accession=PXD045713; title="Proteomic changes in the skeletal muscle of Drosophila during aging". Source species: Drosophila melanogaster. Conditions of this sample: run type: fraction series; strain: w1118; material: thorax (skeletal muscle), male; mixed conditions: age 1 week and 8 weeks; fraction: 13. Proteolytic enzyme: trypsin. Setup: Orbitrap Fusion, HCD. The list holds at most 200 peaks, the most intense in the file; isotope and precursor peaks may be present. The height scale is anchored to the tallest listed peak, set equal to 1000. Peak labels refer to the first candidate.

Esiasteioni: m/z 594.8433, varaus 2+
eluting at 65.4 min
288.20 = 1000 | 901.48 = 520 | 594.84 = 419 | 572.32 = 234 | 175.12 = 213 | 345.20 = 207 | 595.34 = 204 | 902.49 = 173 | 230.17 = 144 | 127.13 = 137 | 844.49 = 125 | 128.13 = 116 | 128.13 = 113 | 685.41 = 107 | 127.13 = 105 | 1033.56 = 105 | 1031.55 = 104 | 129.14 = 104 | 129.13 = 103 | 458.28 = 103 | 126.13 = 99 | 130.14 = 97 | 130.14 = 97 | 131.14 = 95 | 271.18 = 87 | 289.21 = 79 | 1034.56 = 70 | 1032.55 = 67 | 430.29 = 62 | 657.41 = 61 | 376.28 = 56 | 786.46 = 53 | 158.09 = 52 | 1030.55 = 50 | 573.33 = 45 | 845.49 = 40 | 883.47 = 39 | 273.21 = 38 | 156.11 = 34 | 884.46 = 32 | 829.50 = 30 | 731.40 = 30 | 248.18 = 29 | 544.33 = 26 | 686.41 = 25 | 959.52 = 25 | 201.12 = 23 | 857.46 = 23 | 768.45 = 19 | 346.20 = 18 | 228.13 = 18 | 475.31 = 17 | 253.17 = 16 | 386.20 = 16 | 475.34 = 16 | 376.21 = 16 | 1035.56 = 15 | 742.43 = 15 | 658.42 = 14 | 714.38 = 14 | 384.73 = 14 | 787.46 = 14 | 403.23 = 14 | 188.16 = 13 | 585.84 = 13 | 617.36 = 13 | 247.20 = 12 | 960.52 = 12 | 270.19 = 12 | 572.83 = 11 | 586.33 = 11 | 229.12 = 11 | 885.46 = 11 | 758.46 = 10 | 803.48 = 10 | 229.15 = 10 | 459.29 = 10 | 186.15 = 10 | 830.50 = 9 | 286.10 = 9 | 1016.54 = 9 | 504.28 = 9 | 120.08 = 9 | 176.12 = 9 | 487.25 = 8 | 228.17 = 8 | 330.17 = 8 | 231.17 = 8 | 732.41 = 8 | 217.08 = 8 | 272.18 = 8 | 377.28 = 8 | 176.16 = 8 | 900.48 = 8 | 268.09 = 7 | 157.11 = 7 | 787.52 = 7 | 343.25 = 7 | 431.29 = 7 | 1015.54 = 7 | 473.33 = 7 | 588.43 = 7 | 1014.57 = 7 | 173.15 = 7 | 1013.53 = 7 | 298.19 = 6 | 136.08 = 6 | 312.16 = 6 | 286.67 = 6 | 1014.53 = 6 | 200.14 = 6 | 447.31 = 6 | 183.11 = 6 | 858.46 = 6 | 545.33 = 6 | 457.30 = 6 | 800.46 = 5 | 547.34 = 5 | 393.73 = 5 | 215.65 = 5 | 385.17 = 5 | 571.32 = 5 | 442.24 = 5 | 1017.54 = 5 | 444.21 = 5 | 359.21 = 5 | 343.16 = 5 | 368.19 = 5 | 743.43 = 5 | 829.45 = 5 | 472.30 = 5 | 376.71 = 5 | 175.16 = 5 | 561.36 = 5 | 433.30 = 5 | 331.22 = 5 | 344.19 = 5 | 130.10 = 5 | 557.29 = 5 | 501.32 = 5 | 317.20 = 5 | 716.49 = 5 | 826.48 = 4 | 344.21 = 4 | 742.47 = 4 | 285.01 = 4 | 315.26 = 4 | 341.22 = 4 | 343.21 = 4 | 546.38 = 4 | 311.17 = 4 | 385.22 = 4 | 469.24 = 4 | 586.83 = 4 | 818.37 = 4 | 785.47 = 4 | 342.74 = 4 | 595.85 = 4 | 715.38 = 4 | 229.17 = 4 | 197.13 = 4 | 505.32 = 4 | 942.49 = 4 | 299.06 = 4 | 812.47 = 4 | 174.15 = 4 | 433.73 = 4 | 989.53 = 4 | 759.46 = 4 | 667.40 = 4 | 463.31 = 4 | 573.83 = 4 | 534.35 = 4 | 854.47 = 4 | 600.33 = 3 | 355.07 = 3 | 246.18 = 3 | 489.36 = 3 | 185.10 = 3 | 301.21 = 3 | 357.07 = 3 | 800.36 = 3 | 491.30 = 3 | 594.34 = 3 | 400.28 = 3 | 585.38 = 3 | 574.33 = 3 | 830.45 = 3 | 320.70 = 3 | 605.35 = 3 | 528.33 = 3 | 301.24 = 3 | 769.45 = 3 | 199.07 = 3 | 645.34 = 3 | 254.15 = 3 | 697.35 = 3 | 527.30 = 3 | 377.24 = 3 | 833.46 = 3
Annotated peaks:
- reporter ion, 126.13
- reporter ion, 127.13
- reporter ion, 127.13
- reporter ion, 128.13
- reporter ion, 128.13
- reporter ion, 129.13
- reporter ion, 129.14
- reporter ion, 130.14
- reporter ion, 130.14
- reporter ion, 131.14
- y1-H2O, 157.11
- y1-NH3, 158.09
- y1, 175.12
- y1+i, 176.12
- int TD-H2O, 199.07
- int IN-CO, 200.14
- int DL-CO, 201.12
- int TD, 217.08
- int IN, 228.13
- int DL, 229.12
- whole tag, 230.17
- whole tag+i, 231.17
- y2-H2O, 270.19
- y2-NH3, 271.18
- y2-NH3+i, 272.18
- y2, 288.20
- y2+i, 289.21
- int LTD-H2O, 312.16
- a1, 317.20
- int LTD, 330.17
- int INL, 341.22
- b1, 345.20
- b1+i, 346.20
- y3-H2O, 385.22
- y3-NH3, 386.20
- y3, 403.23
- a2, 430.29
- a2+i, 431.29
- int NLTD, 444.21
- b2, 458.28
- b2+i, 459.29
- y4-NH3, 487.25
- y4, 504.28
- a3, 544.33
- a3+i, 545.33
- b3, 572.32
- b3+i, 573.33
- b3+2i, 574.33
- precursor-H2O^2, 585.84
- precursor^2, 594.84
- precursor^2+i, 595.34
- precursor^2+2i, 595.85
- y5-NH3, 600.33
- y5, 617.36
- a4, 657.41
- a4+i, 658.42
- b4-H2O, 667.40
- b4, 685.41
- b4+i, 686.41
- y6-NH3, 714.38
- y6-NH3+i, 715.38
- y6, 731.40
- y6+i, 732.41
- a5, 758.46
- a5+i, 759.46
- b5-H2O, 768.45
- b5-H2O+i, 769.45
- b5, 786.46
- b5+i, 787.46
- y7-H2O, 826.48
- y7, 844.49
- y7+i, 845.49
- b6-H2O, 883.47
- b6-NH3, 884.46
- b6-NH3+i, 885.46
- b6, 901.48
- b6+i, 902.49
- b7, 1014.57
Leading candidate: (tmt)-DINLTDLR
Certainty: confident, 99%
Chemical formula: C48[13C]4H90N13[15N]O17 | Precursor error: +0.6 ppm | Intensity explained: 81% | Bond coverage: 7 of 7 | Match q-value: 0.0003 | Measured neutral mass: 1187.672 Da